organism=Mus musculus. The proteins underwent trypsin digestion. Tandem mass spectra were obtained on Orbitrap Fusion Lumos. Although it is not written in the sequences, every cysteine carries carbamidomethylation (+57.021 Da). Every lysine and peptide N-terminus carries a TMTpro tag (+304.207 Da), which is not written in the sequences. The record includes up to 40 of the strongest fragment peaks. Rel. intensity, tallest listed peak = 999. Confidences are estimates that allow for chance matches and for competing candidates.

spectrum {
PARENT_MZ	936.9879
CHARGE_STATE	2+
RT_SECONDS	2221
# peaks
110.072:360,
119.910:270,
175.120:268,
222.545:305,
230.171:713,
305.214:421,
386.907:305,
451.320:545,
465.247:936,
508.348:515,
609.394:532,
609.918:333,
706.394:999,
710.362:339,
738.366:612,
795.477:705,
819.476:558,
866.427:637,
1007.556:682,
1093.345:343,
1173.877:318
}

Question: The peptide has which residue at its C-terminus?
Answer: Lysine (K)

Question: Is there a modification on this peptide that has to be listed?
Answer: None.

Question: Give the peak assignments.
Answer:
y(1) +K	451.32
y(2) +G	508.35
y(3) +T	609.39
y(4) +W	795.48
y(6) +PD	1007.56
b(1) +C	465.25
b(3) +IC	738.37
b(4) +Q	866.43
a(3)	710.36

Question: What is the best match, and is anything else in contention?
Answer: CICQPDWTGK (near certain, 99%)